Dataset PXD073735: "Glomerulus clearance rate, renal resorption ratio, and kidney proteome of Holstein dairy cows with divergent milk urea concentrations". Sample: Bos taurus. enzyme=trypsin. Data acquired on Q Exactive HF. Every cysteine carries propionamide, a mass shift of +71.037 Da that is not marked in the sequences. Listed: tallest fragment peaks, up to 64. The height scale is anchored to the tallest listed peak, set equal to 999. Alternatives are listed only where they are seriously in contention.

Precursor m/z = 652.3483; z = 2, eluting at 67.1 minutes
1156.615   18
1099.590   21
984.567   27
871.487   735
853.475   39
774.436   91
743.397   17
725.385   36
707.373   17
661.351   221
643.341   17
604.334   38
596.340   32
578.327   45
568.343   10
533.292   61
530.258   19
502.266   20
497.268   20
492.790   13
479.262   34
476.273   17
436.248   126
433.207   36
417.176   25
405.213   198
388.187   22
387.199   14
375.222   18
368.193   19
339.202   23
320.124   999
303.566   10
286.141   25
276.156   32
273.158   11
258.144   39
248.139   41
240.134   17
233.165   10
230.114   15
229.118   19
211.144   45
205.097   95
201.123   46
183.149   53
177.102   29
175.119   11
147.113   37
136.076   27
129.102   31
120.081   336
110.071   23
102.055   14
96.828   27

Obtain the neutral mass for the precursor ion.
1302.682 Da, found by subtracting 1.00728 from the m/z and multiplying the difference by 2.

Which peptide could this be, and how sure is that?
FGDLPLGAGTVEK - 99%

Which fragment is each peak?
y1+ (147.113); y2+ (276.156); y3+ (375.222); y4+ (476.273); y5+ (533.292); y6+ (604.334); y7+ (661.351); y8+ (774.436); y9+ (871.487); y9++ (436.248); y10+ (984.567); y10++ (492.790); y11+ (1099.590); y12+ (1156.615); b2+ (205.097); b3+ (320.124); b4+ (433.207); b5+ (530.258); b6+ (643.341); y1-H2O+ (129.102); y2-H2O+ (258.144); y9-H2O+ (853.475); a2+ (177.102); a4+ (405.213); a5+ (502.266); internal-LP-CO (183.149); internal-TV (201.123); internal-LP (211.144); internal-DL (229.118); internal-AGT (230.114); internal-GDL (286.141); internal-PLGA (339.202); internal-PLGAGT (497.268); imm. E (102.055); imm. F (120.081)

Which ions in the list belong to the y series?
y1, y2, y3, y4, y5, y6, y7, y8, y9, y10, y11 and y12.

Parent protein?
Galactose mutarotase (GALM, Q5EA79), residues 9 to 21.